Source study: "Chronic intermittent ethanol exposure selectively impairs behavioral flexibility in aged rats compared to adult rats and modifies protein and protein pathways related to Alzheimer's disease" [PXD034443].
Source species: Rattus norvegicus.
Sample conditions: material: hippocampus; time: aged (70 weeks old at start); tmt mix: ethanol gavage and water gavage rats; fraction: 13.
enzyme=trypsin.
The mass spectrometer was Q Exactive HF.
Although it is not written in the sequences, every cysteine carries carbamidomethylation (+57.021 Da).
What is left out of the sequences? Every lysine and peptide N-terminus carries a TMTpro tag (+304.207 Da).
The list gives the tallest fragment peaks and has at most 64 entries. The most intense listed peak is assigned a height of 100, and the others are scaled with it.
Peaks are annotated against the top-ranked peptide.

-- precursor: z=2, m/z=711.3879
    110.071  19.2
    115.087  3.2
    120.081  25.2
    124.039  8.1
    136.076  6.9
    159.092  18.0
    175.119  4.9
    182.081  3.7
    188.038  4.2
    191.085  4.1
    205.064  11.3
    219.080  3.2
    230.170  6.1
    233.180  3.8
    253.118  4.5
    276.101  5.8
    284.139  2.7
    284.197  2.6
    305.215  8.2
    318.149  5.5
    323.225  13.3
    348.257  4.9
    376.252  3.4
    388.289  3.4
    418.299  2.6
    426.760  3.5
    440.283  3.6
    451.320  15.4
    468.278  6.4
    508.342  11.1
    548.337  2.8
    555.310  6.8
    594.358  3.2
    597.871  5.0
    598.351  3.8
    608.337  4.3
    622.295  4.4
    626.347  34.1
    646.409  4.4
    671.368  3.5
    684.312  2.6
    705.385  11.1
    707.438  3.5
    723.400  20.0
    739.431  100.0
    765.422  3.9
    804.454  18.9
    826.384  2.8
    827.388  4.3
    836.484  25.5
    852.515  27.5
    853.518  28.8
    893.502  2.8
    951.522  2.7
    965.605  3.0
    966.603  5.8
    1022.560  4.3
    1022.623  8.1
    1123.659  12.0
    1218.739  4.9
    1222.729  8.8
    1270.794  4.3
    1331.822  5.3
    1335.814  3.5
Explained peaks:
- 182.081: y1
- 253.118: y2
- 468.278: b1
- 555.310: b2
- 626.347: b3
- 739.431: b4
- 852.515: b5
- 965.605: b6
- 1022.623: b7
- 608.337: b3-H2O
- 440.283: a1
- 598.351: a3
- 276.101: int(GM[Oxidation]A)
- 284.197: int(ILG)
- 318.149: int(LGM[Oxidation])
- 136.076: imm(Y)
- 305.215: tag ion
- 853.518: b5 13C
Top hit: YSALILGM[Oxidation]AY
Conf.: 0.99
Also possible: nothing close
Mods: oxidation on M8 | Formula: C60[13C]7H105N11[15N]2O18S | Theoretical neutral mass: 1420.7597 Da | Precursor error: +1.1 ppm | Share of listed intensity explained: 44% | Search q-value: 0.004 | Source protein: ATP synthase F(0) complex subunit e, mitochondrial (Atp5me, P29419) | Protein's organism: Rattus norvegicus | Observed mass: 1420.761 Da | Order not fixed by the main ion series: none